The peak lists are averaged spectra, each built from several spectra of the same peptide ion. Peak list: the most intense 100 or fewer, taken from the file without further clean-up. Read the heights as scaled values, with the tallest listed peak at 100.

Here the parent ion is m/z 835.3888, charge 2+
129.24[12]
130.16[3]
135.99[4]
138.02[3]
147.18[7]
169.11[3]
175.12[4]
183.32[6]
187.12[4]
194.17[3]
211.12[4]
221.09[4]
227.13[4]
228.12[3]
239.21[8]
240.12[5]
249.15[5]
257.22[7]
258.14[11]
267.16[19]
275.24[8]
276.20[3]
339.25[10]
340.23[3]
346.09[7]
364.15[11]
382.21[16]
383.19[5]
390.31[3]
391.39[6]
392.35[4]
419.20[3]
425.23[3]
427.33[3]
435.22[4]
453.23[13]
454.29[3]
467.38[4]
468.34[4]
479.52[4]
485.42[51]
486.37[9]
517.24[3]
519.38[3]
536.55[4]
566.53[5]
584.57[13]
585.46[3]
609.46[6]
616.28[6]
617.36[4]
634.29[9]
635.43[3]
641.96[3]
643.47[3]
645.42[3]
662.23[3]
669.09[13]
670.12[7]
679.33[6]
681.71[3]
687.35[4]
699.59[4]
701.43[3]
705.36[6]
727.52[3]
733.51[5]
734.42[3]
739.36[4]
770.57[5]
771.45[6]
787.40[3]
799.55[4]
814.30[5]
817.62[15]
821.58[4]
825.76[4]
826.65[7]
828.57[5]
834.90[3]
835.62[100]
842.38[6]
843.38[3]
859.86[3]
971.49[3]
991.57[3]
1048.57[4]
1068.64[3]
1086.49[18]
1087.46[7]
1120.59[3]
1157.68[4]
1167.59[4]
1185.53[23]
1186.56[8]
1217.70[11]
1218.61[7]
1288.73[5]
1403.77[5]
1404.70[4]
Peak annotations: 147.18 = y1, 275.24 = y2, 485.42 = y4, 584.57 = y5, 699.59 = y6, 828.57 = y7, 991.57 = y8, 1120.59 = y9, 1217.70 = y10, 609.46 = y10++, 1288.73 = y11, 1403.77 = y12, 267.16 = b2, 382.21 = b3, 453.23 = b4, 679.33 = b6, 842.38 = b7, 971.49 = b8, 1086.49 = b9, 1185.53 = b10, 257.22 = y2-H2O, 258.14 = y2-NH3, 467.38 = y4-H2O, 468.34 = y4-NH3, 566.53 = y5-H2O, 249.15 = b2-H2O, 364.15 = b3-H2O, 435.22 = b4-H2O, 1167.59 = b10-H2O, 239.21 = a2, 425.23 = a4, 826.65 = parent-H2O++, 383.19 = b3 isotope, 454.29 = b4 isotope, 486.37 = y4 isotope, 585.46 = y5 isotope, 843.38 = b7 isotope, 1087.46 = b9 isotope, 1186.56 = b10 isotope, 1218.61 = y10 isotope, 1404.70 = y12 isotope
Best match: HEDAPEYEDVPLQK (confidence 99%)
Mods: none
Elemental formula: C73H108N18O27
Bond coverage: 11 of 13
Stretches of unproven order: H1-E2, P11-L12

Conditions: Organism of origin: Zea mays. The peptide ions were fragmented by HCD. Fragment tolerance: 0.5 m/z.